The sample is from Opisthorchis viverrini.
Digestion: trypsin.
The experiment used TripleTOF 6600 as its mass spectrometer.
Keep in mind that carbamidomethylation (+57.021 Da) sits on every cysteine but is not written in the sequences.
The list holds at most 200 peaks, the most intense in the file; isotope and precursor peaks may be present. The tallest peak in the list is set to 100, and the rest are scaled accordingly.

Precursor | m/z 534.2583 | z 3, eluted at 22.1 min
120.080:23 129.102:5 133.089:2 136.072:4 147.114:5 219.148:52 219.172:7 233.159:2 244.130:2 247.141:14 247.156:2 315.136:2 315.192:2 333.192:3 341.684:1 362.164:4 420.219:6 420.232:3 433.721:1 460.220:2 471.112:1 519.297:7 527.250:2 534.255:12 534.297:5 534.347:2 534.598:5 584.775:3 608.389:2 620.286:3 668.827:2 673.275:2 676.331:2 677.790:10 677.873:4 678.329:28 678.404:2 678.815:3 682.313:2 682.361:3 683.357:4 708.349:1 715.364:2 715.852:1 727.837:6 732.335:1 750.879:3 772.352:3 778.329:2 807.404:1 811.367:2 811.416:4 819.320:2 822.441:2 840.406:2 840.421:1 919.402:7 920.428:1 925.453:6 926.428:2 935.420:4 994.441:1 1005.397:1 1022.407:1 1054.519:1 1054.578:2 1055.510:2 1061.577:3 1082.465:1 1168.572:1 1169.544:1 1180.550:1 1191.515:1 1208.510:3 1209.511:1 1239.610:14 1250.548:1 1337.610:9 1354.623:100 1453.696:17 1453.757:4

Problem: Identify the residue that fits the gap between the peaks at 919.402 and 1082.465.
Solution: Gap: 163.063 | Match: tyrosine (Y) | Residue mass: 163.063

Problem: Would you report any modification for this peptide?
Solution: The answer is no.

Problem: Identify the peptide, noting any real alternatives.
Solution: FVDADKNEYVSWK
ID confidence: 0.99

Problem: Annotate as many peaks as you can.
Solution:
m/z 1354.623: y11+
m/z 219.148: a2+
m/z 120.080: Imm-F
m/z 1453.696: y12+
m/z 247.141: b2+
m/z 1239.610: y10+
m/z 1337.610: y11-NH3+
m/z 519.297: y4+
m/z 919.402: b8+
m/z 420.219: y3+
m/z 925.453: y7+
m/z 727.837: b12++
m/z 147.114: y1+
m/z 129.102: y1-H2O+
m/z 362.164: b3+
m/z 584.775: y9++
m/z 682.361: y5+
m/z 333.192: y2+
m/z 772.352: b7-H2O+
m/z 460.220: b8++
m/z 676.331: b6+
m/z 244.130: int DK
m/z 341.684: y5++
m/z 1082.465: b9+
m/z 1168.572: y9+
m/z 1250.548: b11-H2O+